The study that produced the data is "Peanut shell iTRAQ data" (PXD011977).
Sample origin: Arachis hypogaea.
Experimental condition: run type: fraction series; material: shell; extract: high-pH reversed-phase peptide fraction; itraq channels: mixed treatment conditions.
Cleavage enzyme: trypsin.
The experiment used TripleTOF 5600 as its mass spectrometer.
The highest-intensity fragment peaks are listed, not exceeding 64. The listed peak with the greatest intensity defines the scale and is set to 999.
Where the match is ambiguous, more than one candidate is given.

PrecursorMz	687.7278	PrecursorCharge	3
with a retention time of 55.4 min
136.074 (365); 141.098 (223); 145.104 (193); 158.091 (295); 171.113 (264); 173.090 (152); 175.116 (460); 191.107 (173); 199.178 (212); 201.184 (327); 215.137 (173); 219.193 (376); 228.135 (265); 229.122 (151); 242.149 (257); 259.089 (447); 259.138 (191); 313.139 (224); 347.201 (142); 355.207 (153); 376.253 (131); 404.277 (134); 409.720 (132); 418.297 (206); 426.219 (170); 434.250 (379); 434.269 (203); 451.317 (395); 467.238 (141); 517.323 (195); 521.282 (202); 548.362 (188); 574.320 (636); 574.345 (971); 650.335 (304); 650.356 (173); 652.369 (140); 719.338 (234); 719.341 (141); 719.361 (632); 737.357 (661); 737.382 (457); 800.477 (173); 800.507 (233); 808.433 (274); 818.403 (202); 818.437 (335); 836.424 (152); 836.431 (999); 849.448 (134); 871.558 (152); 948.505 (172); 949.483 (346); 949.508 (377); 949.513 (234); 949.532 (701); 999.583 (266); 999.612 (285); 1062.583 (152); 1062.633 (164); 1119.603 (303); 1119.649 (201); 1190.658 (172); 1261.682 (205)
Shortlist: {"(+304.21)-ESESVLLGAAILGAVATR": 0.99}
Mods: an iTRAQ 8-plex tag on the N-terminus; Formula: C83[13C]7H157N24[15N]O29; Theoretical neutral mass: 2060.1784 Da; Intensity explained: 40%; Backbone bonds with an ion: 13 of 17; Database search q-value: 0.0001; Observed mass: 2060.162 Da; Order not fixed by the main ion series: G13-V15, A16-T17
Interpreted peaks: y1-NH3+ 158.09 | y1+ 175.12 | LGA internal 242.15 | y2-NH3+ 259.14 | y3+ 347.20 | b1+ 434.25 | b2+ 521.28 | y6+ 574.32 | b3+ 650.34 | b4-H2O+ 719.36 | b4+ 737.36 | y8+ 800.51 | a5+ 808.43 | b5-H2O+ 818.40 | b5+ 836.43 | b6+ 949.51 | y11+ 999.58 | b7+ 1062.58 | b8+ 1119.60 | b9+ 1190.66 | b10+ 1261.68